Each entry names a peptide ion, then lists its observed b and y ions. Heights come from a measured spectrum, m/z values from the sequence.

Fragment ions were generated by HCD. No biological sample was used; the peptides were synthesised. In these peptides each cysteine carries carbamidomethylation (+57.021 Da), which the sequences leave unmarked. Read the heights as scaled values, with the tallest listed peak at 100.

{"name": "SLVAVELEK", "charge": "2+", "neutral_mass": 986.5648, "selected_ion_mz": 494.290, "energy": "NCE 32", "peaks": [
  {"mz": 147.113, "intensity": 6, "label": "y1"},
  {"mz": 201.123, "intensity": 74, "label": "b2"},
  {"mz": 276.155, "intensity": 12, "label": "y2"},
  {"mz": 300.192, "intensity": 13, "label": "b3"},
  {"mz": 371.229, "intensity": 6, "label": "b4"},
  {"mz": 389.239, "intensity": 23, "label": "y3"},
  {"mz": 394.232, "intensity": 1, "label": "y7 2+"},
  {"mz": 518.282, "intensity": 20, "label": "y4"},
  {"mz": 617.350, "intensity": 34, "label": "y5"},
  {"mz": 688.388, "intensity": 87, "label": "y6"},
  {"mz": 787.456, "intensity": 100, "label": "y7"}
]}

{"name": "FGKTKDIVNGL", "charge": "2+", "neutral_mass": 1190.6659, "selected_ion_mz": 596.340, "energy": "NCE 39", "peaks": [
  {"mz": 132.102, "intensity": 70, "label": "y1"},
  {"mz": 189.123, "intensity": 100, "label": "y2"},
  {"mz": 205.097, "intensity": 19, "label": "b2"},
  {"mz": 303.166, "intensity": 34, "label": "y3"},
  {"mz": 333.192, "intensity": 35, "label": "b3"},
  {"mz": 339.184, "intensity": 20, "label": "b6 2+"},
  {"mz": 395.727, "intensity": 18, "label": "b7 2+"},
  {"mz": 434.240, "intensity": 49, "label": "b4"},
  {"mz": 445.261, "intensity": 11, "label": "b8 2+"},
  {"mz": 562.335, "intensity": 27, "label": "b5"},
  {"mz": 677.362, "intensity": 50, "label": "b6"},
  {"mz": 758.441, "intensity": 9, "label": "y7"},
  {"mz": 790.446, "intensity": 65, "label": "b7"},
  {"mz": 859.488, "intensity": 8, "label": "y8"},
  {"mz": 889.514, "intensity": 46, "label": "b8"}
]}

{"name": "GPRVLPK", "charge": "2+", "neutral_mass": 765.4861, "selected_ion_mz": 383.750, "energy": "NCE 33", "peaks": [
  {"mz": 147.113, "intensity": 14, "label": "y1"},
  {"mz": 155.081, "intensity": 2, "label": "b2"},
  {"mz": 244.166, "intensity": 36, "label": "y2"},
  {"mz": 262.171, "intensity": 4, "label": "b5 2+"},
  {"mz": 310.698, "intensity": 4, "label": "b6 2+"},
  {"mz": 311.183, "intensity": 18, "label": "b3"},
  {"mz": 410.251, "intensity": 27, "label": "b4"},
  {"mz": 523.335, "intensity": 100, "label": "b5"}
]}

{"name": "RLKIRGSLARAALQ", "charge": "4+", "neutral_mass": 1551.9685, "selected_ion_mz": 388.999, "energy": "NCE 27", "peaks": [
  {"mz": 147.076, "intensity": 10, "label": "y1"},
  {"mz": 334.240, "intensity": 1, "label": "b5 2+"},
  {"mz": 384.588, "intensity": 6, "label": "b10 3+"},
  {"mz": 408.267, "intensity": 10, "label": "b11 3+"},
  {"mz": 431.946, "intensity": 100, "label": "b12 3+"},
  {"mz": 469.640, "intensity": 78, "label": "b13 3+"},
  {"mz": 647.415, "intensity": 2, "label": "b12 2+"}
]}

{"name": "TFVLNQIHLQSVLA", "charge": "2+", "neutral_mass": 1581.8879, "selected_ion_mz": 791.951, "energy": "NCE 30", "peaks": [
  {"mz": 203.139, "intensity": 34, "label": "y2"},
  {"mz": 249.123, "intensity": 100, "label": "b2"},
  {"mz": 348.192, "intensity": 55, "label": "b3"},
  {"mz": 389.239, "intensity": 1, "label": "y4"},
  {"mz": 461.276, "intensity": 8, "label": "b4"},
  {"mz": 477.264, "intensity": 1, "label": "b8 2+"},
  {"mz": 517.298, "intensity": 5, "label": "y5"},
  {"mz": 533.806, "intensity": 2, "label": "b9 2+"},
  {"mz": 575.319, "intensity": 6, "label": "b5"},
  {"mz": 597.835, "intensity": 9, "label": "b10 2+"},
  {"mz": 630.382, "intensity": 1, "label": "y6"},
  {"mz": 641.351, "intensity": 15, "label": "b11 2+"},
  {"mz": 667.893, "intensity": 2, "label": "y12 2+"},
  {"mz": 690.885, "intensity": 2, "label": "b12 2+"},
  {"mz": 703.377, "intensity": 5, "label": "b6"},
  {"mz": 767.441, "intensity": 6, "label": "y7"},
  {"mz": 816.461, "intensity": 4, "label": "b7"},
  {"mz": 880.525, "intensity": 4, "label": "y8"},
  {"mz": 953.520, "intensity": 6, "label": "b8"},
  {"mz": 1008.584, "intensity": 3, "label": "y9"},
  {"mz": 1066.604, "intensity": 7, "label": "b9"},
  {"mz": 1122.627, "intensity": 11, "label": "y10"},
  {"mz": 1194.663, "intensity": 10, "label": "b10"},
  {"mz": 1235.711, "intensity": 10, "label": "y11"},
  {"mz": 1281.695, "intensity": 9, "label": "b11"},
  {"mz": 1334.779, "intensity": 6, "label": "y12"},
  {"mz": 1380.763, "intensity": 6, "label": "b12"}
]}

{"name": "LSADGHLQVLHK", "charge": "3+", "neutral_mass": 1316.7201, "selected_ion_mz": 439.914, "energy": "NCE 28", "peaks": [
  {"mz": 147.113, "intensity": 7, "label": "y1"},
  {"mz": 201.123, "intensity": 13, "label": "b2"},
  {"mz": 284.172, "intensity": 11, "label": "y2"},
  {"mz": 397.256, "intensity": 5, "label": "y3"},
  {"mz": 437.767, "intensity": 5, "label": "y7 2+"},
  {"mz": 466.277, "intensity": 15, "label": "y8 2+"},
  {"mz": 496.324, "intensity": 4, "label": "y4"},
  {"mz": 523.791, "intensity": 16, "label": "y9 2+"},
  {"mz": 559.309, "intensity": 49, "label": "y10 2+"},
  {"mz": 581.268, "intensity": 5, "label": "b6"},
  {"mz": 602.825, "intensity": 100, "label": "y11 2+"},
  {"mz": 624.383, "intensity": 7, "label": "y5"},
  {"mz": 737.467, "intensity": 10, "label": "y6"},
  {"mz": 921.479, "intensity": 8, "label": "b9"}
]}

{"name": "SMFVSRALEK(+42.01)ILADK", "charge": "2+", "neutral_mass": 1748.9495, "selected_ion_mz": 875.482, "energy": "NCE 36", "peaks": [
  {"mz": 147.113, "intensity": 48, "label": "y1"},
  {"mz": 219.080, "intensity": 29, "label": "b2"},
  {"mz": 262.140, "intensity": 63, "label": "y2"},
  {"mz": 333.177, "intensity": 62, "label": "y3"},
  {"mz": 366.148, "intensity": 19, "label": "b3"},
  {"mz": 446.261, "intensity": 37, "label": "y4"},
  {"mz": 559.345, "intensity": 5, "label": "y5"},
  {"mz": 596.313, "intensity": 20, "label": "b10 2+"},
  {"mz": 708.350, "intensity": 7, "label": "b6"},
  {"mz": 729.451, "intensity": 6, "label": "y6"},
  {"mz": 892.471, "intensity": 21, "label": "b8"},
  {"mz": 1021.514, "intensity": 71, "label": "b9"},
  {"mz": 1191.619, "intensity": 100, "label": "b10"},
  {"mz": 1304.703, "intensity": 50, "label": "b11"},
  {"mz": 1417.787, "intensity": 19, "label": "b12"},
  {"mz": 1488.824, "intensity": 18, "label": "b13"},
  {"mz": 1531.884, "intensity": 6, "label": "y13"},
  {"mz": 1603.851, "intensity": 23, "label": "b14"}
]}

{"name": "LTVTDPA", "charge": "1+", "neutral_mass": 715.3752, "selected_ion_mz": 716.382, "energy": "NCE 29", "peaks": [
  {"mz": 187.108, "intensity": 57, "label": "y2"},
  {"mz": 215.139, "intensity": 97, "label": "b2"},
  {"mz": 502.251, "intensity": 73, "label": "y5"},
  {"mz": 530.282, "intensity": 39, "label": "b5"},
  {"mz": 627.335, "intensity": 100, "label": "b6"}
]}

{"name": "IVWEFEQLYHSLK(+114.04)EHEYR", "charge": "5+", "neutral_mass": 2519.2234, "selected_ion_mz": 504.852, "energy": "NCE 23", "peaks": [
  {"mz": 213.160, "intensity": 23, "label": "b2"},
  {"mz": 399.239, "intensity": 14, "label": "b3"},
  {"mz": 438.218, "intensity": 11, "label": "y9 3+"},
  {"mz": 492.572, "intensity": 36, "label": "y10 3+"},
  {"mz": 528.282, "intensity": 56, "label": "b4"},
  {"mz": 530.267, "intensity": 61, "label": "y11 3+"},
  {"mz": 572.953, "intensity": 100, "label": "y12 3+"},
  {"mz": 588.294, "intensity": 6, "label": "y8 2+"},
  {"mz": 604.284, "intensity": 40, "label": "y4"},
  {"mz": 615.967, "intensity": 71, "label": "y13 3+"},
  {"mz": 656.823, "intensity": 11, "label": "y9 2+"},
  {"mz": 664.990, "intensity": 29, "label": "y14 3+"},
  {"mz": 675.350, "intensity": 26, "label": "b5"},
  {"mz": 708.004, "intensity": 11, "label": "y15 3+"},
  {"mz": 738.355, "intensity": 11, "label": "y10 2+"}
]}

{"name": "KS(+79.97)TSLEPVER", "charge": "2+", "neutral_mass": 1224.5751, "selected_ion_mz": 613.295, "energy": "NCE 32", "peaks": [
  {"mz": 175.119, "intensity": 31, "label": "y1"},
  {"mz": 296.101, "intensity": 11, "label": "b2"},
  {"mz": 304.162, "intensity": 4, "label": "y2"},
  {"mz": 403.230, "intensity": 1, "label": "y3"},
  {"mz": 500.283, "intensity": 100, "label": "y4"},
  {"mz": 629.325, "intensity": 38, "label": "y5"},
  {"mz": 726.307, "intensity": 4, "label": "b6"},
  {"mz": 742.409, "intensity": 25, "label": "y6"},
  {"mz": 829.441, "intensity": 45, "label": "y7"},
  {"mz": 930.489, "intensity": 99, "label": "y8"},
  {"mz": 1097.487, "intensity": 14, "label": "y9"}
]}

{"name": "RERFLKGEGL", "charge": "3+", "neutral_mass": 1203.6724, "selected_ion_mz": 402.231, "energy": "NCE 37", "peaks": [
  {"mz": 132.102, "intensity": 100, "label": "y1"},
  {"mz": 189.123, "intensity": 38, "label": "y2"},
  {"mz": 221.630, "intensity": 47, "label": "b3 2+"},
  {"mz": 286.151, "intensity": 19, "label": "b2"},
  {"mz": 295.164, "intensity": 29, "label": "b4 2+"},
  {"mz": 308.687, "intensity": 3, "label": "y6 2+"},
  {"mz": 351.706, "intensity": 52, "label": "b5 2+"},
  {"mz": 382.221, "intensity": 1, "label": "y7 2+"},
  {"mz": 415.753, "intensity": 40, "label": "b6 2+"},
  {"mz": 442.252, "intensity": 8, "label": "b3"},
  {"mz": 444.264, "intensity": 28, "label": "b7 2+"},
  {"mz": 460.272, "intensity": 1, "label": "y8 2+"},
  {"mz": 503.282, "intensity": 5, "label": "y5"},
  {"mz": 508.785, "intensity": 25, "label": "b8 2+"},
  {"mz": 537.296, "intensity": 31, "label": "b9 2+"},
  {"mz": 589.320, "intensity": 6, "label": "b4"},
  {"mz": 616.366, "intensity": 4, "label": "y6"},
  {"mz": 702.405, "intensity": 35, "label": "b5"}
]}

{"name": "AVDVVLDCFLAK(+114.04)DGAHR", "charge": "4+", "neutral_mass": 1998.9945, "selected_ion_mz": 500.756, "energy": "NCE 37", "peaks": [
  {"mz": 171.113, "intensity": 44, "label": "b2"},
  {"mz": 175.119, "intensity": 36, "label": "y1"},
  {"mz": 286.140, "intensity": 48, "label": "b3"},
  {"mz": 312.178, "intensity": 21, "label": "y2"},
  {"mz": 383.215, "intensity": 7, "label": "y3"},
  {"mz": 385.208, "intensity": 31, "label": "b4"},
  {"mz": 399.204, "intensity": 15, "label": "y6 2+"},
  {"mz": 434.723, "intensity": 23, "label": "y7 2+"},
  {"mz": 440.236, "intensity": 85, "label": "y4"},
  {"mz": 484.277, "intensity": 11, "label": "b5"},
  {"mz": 491.265, "intensity": 19, "label": "y8 2+"},
  {"mz": 555.263, "intensity": 79, "label": "y5"},
  {"mz": 564.799, "intensity": 6, "label": "y9 2+"},
  {"mz": 644.814, "intensity": 13, "label": "y10 2+"},
  {"mz": 702.328, "intensity": 23, "label": "y11 2+"},
  {"mz": 712.388, "intensity": 3, "label": "b7"},
  {"mz": 758.870, "intensity": 9, "label": "y12 2+"},
  {"mz": 797.401, "intensity": 56, "label": "y6"},
  {"mz": 808.404, "intensity": 8, "label": "y13 2+"},
  {"mz": 868.438, "intensity": 100, "label": "y7"},
  {"mz": 981.522, "intensity": 49, "label": "y8"},
  {"mz": 1128.591, "intensity": 20, "label": "y9"},
  {"mz": 1288.621, "intensity": 7, "label": "y10"},
  {"mz": 1403.648, "intensity": 7, "label": "y11"}
]}

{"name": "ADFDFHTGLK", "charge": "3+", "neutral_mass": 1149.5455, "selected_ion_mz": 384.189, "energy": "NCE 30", "peaks": [
  {"mz": 147.113, "intensity": 100, "label": "y1"},
  {"mz": 187.071, "intensity": 30, "label": "b2"},
  {"mz": 260.197, "intensity": 19, "label": "y2"},
  {"mz": 278.166, "intensity": 6, "label": "y5 2+"},
  {"mz": 317.218, "intensity": 71, "label": "y3"},
  {"mz": 351.700, "intensity": 29, "label": "y6 2+"},
  {"mz": 409.214, "intensity": 32, "label": "y7 2+"},
  {"mz": 418.266, "intensity": 49, "label": "y4"},
  {"mz": 482.748, "intensity": 13, "label": "y8 2+"},
  {"mz": 555.325, "intensity": 37, "label": "y5"},
  {"mz": 702.393, "intensity": 41, "label": "y6"},
  {"mz": 817.420, "intensity": 60, "label": "y7"}
]}